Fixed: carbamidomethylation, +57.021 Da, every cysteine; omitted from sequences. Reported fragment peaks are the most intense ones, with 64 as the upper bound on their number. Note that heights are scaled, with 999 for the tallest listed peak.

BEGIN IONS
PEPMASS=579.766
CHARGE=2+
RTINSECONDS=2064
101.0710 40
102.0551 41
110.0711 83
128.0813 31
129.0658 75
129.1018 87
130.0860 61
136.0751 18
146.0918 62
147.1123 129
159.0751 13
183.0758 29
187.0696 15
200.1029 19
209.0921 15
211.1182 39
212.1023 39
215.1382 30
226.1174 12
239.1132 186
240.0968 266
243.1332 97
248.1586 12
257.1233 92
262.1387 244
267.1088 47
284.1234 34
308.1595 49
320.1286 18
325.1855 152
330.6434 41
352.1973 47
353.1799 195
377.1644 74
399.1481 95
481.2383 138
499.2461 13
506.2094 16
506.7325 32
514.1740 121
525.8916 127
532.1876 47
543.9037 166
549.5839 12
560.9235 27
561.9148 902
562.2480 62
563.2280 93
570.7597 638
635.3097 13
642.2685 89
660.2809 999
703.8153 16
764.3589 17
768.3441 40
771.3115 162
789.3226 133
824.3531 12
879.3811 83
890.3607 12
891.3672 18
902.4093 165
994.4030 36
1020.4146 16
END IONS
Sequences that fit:
* QQIEPGEDDK [0.99]
Molecular formula: C47H75N13O21; Protein: EEF1A lysine methyltransferase 1 (EEF1AKMT1, Q8WVE0); Position in protein: 29-38; Organism: Homo sapiens; Neutral mass: 1157.517 Da; Order not shown by the fragments: none
Fragment ions: 147.1123 is y1, 262.1387 is y2, 377.1644 is y3, 506.2094 is y4, 563.2280 is y5, 660.2809 is y6, 330.6434 is y6++, 789.3226 is y7, 902.4093 is y8, 257.1233 is b2, 499.2461 is b4, 129.1018 is y1-H2O, 130.0860 is y1-NH3, 642.2685 is y6-H2O, 771.3115 is y7-H2O, 506.7325 is y9-H2O++, 239.1132 is b2-H2O, 240.0968 is b2-NH3, 352.1973 is b3-H2O, 353.1799 is b3-NH3, 481.2383 is b4-H2O, 635.3097 is b6-H2O, 764.3589 is b7-H2O, 879.3811 is b8-H2O, 994.4030 is b9-H2O, 101.0710 is a1, 570.7597 is parent-H2O++, 159.0751 is internal-GE-CO, 187.0696 is internal-GE, 215.1382 is internal-IE-CO, 243.1332 is internal-IE, 284.1234 is internal-EPG, 399.1481 is internal-PGED, 514.1740 is internal-PGEDD, 102.0551 is imm(E)

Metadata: Derived from Homo sapiens. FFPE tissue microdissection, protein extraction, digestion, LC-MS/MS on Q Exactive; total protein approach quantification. Sample details: material: colorectal tissue, microdissected cells (FFPE); clinical group: normal mucosa. For digestion, trypsin was used. Peptides were fragmented with HCD.